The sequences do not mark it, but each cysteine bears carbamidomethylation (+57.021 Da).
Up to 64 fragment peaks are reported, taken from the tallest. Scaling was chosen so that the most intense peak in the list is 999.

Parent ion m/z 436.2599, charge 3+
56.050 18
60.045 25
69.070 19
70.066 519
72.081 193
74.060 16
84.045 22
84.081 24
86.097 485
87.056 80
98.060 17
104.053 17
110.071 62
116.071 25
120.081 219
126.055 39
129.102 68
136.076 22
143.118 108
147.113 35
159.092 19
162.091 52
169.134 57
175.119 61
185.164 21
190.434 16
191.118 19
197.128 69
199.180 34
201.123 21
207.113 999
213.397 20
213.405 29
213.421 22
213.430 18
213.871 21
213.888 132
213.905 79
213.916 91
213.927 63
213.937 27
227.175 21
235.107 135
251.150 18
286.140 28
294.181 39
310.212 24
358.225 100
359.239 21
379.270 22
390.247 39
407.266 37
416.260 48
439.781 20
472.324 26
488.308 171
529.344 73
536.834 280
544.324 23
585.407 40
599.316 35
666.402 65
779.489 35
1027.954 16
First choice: SFPPVLHLQLR
Confidence: firm, 99%
Calculated mass: 1305.7557 Da
Matched intensity: 73%
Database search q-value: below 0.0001
Neutral mass: 1305.758 Da
Assignments: a2+ at 207.113; imm(P) at 70.066; imm(L/I) at 86.097; y9++ at 536.834; imm(F) at 120.081; imm(V) at 72.081; y8++ at 488.308; b2+ at 235.107; y9+++ at 358.225; y4+ at 529.344; int PV at 197.128; y5+ at 666.402; imm(H) at 110.071; y1+ at 175.119; int PV-CO at 169.134; y3+ at 416.260; y6++ at 390.247; int PPV at 294.181; int PPVL at 407.266; y6+ at 779.489; a1+ at 60.045; int PVL at 310.212; int PPVLH at 544.324; imm(Q-NH3) at 84.045; y7++ at 439.781; int LH at 251.150

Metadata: Organism: Cryptococcus neoformans VNI. The digestion used trypsin. Tandem mass spectra were obtained on Q Exactive HF.